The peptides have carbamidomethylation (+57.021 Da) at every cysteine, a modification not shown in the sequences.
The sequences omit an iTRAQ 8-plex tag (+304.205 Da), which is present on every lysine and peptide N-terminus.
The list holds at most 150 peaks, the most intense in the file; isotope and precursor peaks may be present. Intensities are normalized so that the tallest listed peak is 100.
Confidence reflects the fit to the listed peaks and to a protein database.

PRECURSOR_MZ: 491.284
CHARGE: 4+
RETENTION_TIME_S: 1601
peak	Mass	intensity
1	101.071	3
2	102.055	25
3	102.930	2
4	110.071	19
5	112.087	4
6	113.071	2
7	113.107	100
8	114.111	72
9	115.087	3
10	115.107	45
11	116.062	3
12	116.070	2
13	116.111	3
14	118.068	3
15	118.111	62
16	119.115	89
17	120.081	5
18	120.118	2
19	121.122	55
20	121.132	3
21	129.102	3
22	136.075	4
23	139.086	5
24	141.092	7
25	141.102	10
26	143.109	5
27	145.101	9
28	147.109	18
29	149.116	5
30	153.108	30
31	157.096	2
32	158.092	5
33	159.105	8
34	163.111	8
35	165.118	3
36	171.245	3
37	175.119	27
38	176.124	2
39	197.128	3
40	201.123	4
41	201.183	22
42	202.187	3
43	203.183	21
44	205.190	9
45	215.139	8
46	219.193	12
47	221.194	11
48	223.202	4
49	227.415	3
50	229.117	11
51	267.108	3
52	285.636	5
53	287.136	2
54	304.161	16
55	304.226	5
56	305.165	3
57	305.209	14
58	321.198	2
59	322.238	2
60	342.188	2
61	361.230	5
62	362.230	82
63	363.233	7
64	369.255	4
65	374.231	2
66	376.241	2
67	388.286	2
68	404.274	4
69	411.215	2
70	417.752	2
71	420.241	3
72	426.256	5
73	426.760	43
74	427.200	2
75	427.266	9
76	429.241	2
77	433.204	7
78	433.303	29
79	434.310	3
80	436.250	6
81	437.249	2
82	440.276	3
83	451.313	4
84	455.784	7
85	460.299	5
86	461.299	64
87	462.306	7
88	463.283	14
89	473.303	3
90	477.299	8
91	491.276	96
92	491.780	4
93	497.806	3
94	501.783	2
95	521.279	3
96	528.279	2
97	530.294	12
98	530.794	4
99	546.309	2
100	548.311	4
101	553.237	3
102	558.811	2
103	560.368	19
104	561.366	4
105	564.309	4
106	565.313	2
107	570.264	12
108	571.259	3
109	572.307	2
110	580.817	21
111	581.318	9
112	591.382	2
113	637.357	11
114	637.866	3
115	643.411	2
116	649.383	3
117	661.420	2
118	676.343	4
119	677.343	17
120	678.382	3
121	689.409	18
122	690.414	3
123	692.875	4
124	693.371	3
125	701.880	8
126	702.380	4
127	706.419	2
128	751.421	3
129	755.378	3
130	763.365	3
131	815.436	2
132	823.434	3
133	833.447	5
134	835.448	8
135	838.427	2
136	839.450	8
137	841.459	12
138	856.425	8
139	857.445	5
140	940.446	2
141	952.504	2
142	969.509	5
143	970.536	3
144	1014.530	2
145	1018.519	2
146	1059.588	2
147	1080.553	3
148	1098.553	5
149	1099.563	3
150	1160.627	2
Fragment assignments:
175.119  y1
304.161  y2
433.204  y3
570.264  y4
285.636  y4^2
501.783  y5^2
1059.588  y6
530.294  y6^2
1160.627  y7
580.817  y7^2
637.357  y8^2
701.880  y9^2
751.421  y10^2
362.230  b1
461.299  b2
560.368  b3
689.409  b4
158.092  y1-17
287.136  y2-17
553.237  y4-17
572.307  y7-17^2
692.875  y9-18^2
433.303  a2
661.420  a4
197.128  internal IT-18
201.123  internal VE-28
215.139  internal IT
229.117  internal VE
267.108  internal HE
102.055  imm(E)
110.071  imm(H)
112.087  imm(R-17)
305.209  tag ion
113.107  reporter ion
114.111  reporter ion
115.107  reporter ion
116.111  reporter ion
118.111  reporter ion
119.115  reporter ion
120.118  reporter ion
121.122  reporter ion
176.124  y1 M+1
305.165  y2 M+1
363.233  b1 M+1
434.310  a2 M+1
462.306  b2 M+1
530.794  y6^2 M+1
581.318  y7^2 M+1
690.414  b4 M+1
693.371  y9-18^2 M+1
702.380  y9^2 M+1
Top candidate: GVVEITGKHEER [almost certain]
Mods: only the fixed ones; Molecular formula: C71[13C]14H144N24[15N]2O26; Monoisotopic mass: 1961.1155 Da; Explained intensity: 59%; Bonds covered: 11 of 11; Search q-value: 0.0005; Specificity: one end was not made by the enzyme; Order taken from the database: none

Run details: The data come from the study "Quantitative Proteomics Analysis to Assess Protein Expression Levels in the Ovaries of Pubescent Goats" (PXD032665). The sample is from Capra hircus. The sample: strain: Anhui white goat; material: ovary; itraq mix: prepubertal and pubertal ovaries. Digestion was done with trypsin. Data were collected on Q Exactive HF.